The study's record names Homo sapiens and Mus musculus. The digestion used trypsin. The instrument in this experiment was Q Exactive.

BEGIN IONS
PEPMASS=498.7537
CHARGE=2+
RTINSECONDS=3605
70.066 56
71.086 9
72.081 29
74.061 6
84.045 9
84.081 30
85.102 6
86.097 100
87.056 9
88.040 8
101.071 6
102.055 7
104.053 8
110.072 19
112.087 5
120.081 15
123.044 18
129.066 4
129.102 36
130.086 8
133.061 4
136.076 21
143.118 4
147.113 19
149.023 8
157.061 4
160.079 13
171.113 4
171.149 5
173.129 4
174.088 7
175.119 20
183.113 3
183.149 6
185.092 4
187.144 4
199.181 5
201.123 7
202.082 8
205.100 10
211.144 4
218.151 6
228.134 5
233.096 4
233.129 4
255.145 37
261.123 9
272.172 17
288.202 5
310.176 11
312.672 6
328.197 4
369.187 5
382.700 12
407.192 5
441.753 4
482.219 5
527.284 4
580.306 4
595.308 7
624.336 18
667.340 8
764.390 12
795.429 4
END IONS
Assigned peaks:
y1: 147.113
y2: 310.176
y5: 595.308
y7: 795.429
b2: 202.082
y1-H2O: 129.102
y1-NH3: 130.086
y3-H2O: 407.192
a1: 87.056
a2: 174.088
imm. K-NH3: 84.081
imm. L/I: 86.097
imm. D: 88.040
imm. Y: 136.076
Shortlist:
  NSSIIGDYK [almost certain, 99%]
Elemental formula: C43H69N11O16; Theoretical neutral mass: 995.4924 Da; Precursor error: +0.5 ppm; Bond coverage: 4 of 8; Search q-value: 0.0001